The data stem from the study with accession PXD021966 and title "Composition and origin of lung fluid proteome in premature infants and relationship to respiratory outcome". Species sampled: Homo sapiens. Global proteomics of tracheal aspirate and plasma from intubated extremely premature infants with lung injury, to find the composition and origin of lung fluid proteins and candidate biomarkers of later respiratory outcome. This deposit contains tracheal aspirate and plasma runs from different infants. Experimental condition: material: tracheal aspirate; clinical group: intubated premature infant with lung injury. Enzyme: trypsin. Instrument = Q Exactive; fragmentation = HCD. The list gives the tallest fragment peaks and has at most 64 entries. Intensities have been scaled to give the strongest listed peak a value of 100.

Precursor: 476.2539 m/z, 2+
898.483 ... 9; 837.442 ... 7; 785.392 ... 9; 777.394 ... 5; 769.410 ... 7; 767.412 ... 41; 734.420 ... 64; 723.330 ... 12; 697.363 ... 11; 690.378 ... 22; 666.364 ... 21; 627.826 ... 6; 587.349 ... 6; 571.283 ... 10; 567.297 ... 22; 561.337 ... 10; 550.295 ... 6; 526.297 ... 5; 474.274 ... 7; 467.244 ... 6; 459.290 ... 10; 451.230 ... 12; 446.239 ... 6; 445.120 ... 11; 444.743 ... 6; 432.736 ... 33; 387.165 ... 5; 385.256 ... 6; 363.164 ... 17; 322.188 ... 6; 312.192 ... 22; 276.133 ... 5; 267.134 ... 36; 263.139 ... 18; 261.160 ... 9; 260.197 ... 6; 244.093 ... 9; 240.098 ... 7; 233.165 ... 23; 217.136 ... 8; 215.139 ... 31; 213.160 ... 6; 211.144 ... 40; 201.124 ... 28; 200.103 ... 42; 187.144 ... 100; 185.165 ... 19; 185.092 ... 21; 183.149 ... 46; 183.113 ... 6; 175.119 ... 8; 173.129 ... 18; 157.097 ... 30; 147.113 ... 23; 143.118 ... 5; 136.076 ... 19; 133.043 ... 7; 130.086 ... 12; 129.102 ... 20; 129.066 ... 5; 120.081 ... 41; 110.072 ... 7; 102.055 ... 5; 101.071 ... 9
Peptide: SPTVC(+57.02)FLK, probability 0.99
Molecular formula: C43H70N10O12S
Calculated mass: 950.4895 Da
Precursor error: +3.9 ppm
From protein: Vitamin D-binding protein (GC, P02774)
Protein's organism: Homo sapiens
Precursor neutral mass: 950.493 Da
Specificity: one end was not made by the enzyme
Assigned peaks: imm(F) (120.081) | y1-H2O (129.102) | y1-NH3 (130.086) | imm(C(cam)) (133.043) | y1 (147.113) | a2 (157.097) | b2 (185.092) | y2 (260.197) | y7 2+ (432.736) | precursor-H2O 2+ (467.244) | y4 (567.297) | y5 (666.364) | y6 (767.412)